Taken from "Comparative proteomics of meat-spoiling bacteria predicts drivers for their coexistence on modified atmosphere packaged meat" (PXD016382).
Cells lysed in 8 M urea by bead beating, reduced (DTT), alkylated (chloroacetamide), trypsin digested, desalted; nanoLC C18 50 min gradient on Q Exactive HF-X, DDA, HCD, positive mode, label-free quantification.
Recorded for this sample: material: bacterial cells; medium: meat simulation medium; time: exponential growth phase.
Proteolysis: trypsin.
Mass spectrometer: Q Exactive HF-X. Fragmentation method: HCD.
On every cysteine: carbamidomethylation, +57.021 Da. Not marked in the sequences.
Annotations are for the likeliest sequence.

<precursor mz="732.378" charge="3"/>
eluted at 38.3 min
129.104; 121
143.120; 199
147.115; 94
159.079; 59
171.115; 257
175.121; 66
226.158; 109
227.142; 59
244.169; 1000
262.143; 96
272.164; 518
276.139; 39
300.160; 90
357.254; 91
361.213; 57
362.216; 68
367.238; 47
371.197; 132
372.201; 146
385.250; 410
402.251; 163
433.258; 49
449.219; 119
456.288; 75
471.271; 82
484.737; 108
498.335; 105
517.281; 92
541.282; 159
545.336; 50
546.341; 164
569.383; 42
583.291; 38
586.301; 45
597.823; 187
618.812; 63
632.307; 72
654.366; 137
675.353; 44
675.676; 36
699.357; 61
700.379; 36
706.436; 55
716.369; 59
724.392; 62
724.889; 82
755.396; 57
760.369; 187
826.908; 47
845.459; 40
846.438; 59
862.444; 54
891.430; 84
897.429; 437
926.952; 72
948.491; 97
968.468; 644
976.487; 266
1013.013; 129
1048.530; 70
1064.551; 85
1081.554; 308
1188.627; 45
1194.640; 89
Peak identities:
147.115 → y_1
244.169 → y_2
846.438 → y_8
755.396 → y_14++
948.491 → y_18++
1013.013 → y_19++
675.676 → y_19+++
1048.530 → y_20++
699.357 → y_20+++
171.115 → b_2
300.160 → b_3
583.291 → b_11++
618.812 → b_12++
675.353 → b_13++
976.487 → b_19++
129.104 → y_1-H2O
226.158 → y_2-H2O
227.142 → y_2-NH3
143.120 → a_2
272.164 → a_3
371.197 → int. GEAL
Proposed sequence: VAEGDTIHRGEALTEGSIDPK
Reliability: 0.99
Mods: none
Formula: C92H151N27O35
Calculated mass: 2194.0866 Da
Intensity explained: 41%
Order not fixed by the main ion series: G4-I7, H8-E11, T14-D19